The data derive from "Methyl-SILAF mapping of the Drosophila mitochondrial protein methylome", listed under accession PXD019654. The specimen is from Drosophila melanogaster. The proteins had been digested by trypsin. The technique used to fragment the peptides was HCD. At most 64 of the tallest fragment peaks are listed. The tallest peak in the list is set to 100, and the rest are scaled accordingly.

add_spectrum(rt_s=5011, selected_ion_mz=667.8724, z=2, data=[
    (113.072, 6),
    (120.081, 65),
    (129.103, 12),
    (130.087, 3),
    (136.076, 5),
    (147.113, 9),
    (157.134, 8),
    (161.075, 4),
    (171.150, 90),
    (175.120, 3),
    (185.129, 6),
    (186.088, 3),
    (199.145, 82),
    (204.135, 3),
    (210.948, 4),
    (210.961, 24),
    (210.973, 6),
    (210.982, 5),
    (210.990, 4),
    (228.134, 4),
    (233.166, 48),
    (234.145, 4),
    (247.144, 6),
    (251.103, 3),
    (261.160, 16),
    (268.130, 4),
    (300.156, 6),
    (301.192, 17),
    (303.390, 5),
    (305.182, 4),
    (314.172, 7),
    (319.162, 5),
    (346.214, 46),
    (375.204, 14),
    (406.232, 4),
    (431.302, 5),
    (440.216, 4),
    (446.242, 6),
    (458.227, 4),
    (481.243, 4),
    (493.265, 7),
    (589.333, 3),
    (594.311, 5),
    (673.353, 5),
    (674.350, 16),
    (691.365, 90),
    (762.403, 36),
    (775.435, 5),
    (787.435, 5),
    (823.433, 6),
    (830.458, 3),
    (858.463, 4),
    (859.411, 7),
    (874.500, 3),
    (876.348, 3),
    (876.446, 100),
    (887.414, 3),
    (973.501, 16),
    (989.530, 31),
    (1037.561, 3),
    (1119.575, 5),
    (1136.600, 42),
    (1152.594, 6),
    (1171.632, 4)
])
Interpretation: VVFINAPTSTASK (confidence 99%)
Precursor error: +4.6 ppm
Share of listed intensity explained: 77%
Cleavages seen: 11 of 12
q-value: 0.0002
Organism: Drosophila melanogaster
Annotation: [(120.08, "imm. F"), (129.10, "y1-H2O"), (130.09, "y1-NH3"), (147.11, "y1"), (171.15, "a2"), (186.09, "internal NA"), (199.15, "b2"), (228.13, "internal IN"), (233.17, "internal FI-CO"), (234.15, "y2"), (247.14, "internal VF"), (261.16, "internal FI"), (305.18, "y3"), (346.21, "b3"), (375.20, "internal FIN"), (406.23, "y4"), (446.24, "internal FINA"), (458.23, "internal PTSTA"), (493.27, "y5"), (594.31, "y6"), (673.35, "y7-H2O"), (691.37, "y7"), (762.40, "y8"), (859.41, "y9-NH3"), (876.45, "y9"), (989.53, "y10"), (1119.58, "y11-NH3"), (1136.60, "y11")]